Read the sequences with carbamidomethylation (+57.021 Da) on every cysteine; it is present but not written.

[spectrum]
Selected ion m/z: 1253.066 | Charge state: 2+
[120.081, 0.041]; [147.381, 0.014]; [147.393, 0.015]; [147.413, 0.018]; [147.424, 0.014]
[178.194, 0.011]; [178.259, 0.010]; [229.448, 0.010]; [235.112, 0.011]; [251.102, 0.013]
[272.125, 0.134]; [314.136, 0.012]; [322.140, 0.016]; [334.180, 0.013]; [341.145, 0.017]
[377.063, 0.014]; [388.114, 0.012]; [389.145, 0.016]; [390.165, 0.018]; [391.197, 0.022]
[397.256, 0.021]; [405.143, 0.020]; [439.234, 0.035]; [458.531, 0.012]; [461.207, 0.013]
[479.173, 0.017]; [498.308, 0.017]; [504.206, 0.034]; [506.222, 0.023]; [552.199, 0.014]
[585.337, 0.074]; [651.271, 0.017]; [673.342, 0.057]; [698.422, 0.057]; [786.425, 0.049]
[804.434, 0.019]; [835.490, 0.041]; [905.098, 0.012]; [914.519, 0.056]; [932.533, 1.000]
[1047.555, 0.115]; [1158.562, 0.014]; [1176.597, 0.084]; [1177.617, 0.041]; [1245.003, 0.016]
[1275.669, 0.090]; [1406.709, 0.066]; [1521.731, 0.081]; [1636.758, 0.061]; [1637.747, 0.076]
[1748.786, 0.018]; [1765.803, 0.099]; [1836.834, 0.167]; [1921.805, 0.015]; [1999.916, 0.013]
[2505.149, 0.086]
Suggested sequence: GDVFSYAEDDMVEDPHLSTHLK
Probability: 0.99
PTMs: none | Matched intensity: 78% | Bond coverage: 16 of 21 | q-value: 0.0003 | Protein match: Ubiquitin carboxyl-terminal hydrolase (LOC113501723, A0A7E5WEZ2) | Position in protein: 254-275 | Species: Trichoplusia ni | Residues whose order the peaks leave open: G1-V3, F4-S5, H20-K22
Ions assigned:
120.081 imm. F
251.102 internal-SY
272.125 b3
322.140 internal-SYA
397.256 y3
479.173 internal-YAED
498.308 y4
506.222 b5
585.337 y5
651.271 b6-H2O
673.342 internal-PHLSTH
698.422 y6
835.490 y7
914.519 y8-H2O
932.533 y8
1047.555 y9
1176.597 y10
1275.669 y11
1406.709 y12
1521.731 y13
1636.758 y14
1748.786 y15-NH3
1765.803 y15
1836.834 y16
1999.916 y17

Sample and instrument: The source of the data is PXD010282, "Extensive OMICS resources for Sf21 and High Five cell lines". Species listed for the study: Spodoptera frugiperda and Trichoplusia ni. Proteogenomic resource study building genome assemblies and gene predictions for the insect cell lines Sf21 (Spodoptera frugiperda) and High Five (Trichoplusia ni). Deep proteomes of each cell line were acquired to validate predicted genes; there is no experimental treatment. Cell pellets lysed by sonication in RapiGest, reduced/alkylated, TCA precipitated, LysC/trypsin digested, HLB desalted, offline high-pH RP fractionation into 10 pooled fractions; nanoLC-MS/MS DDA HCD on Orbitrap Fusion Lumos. Conditions of this sample: strain: High Five; material: cells; extract: tryptic peptides, high pH reversed-phase prefractionated; method: MaxQuant Andromeda peak list, HCD FTMS. The proteins underwent trypsin digestion. Fragment peaks have been charge-reduced to 1+ wherever their charge could be determined.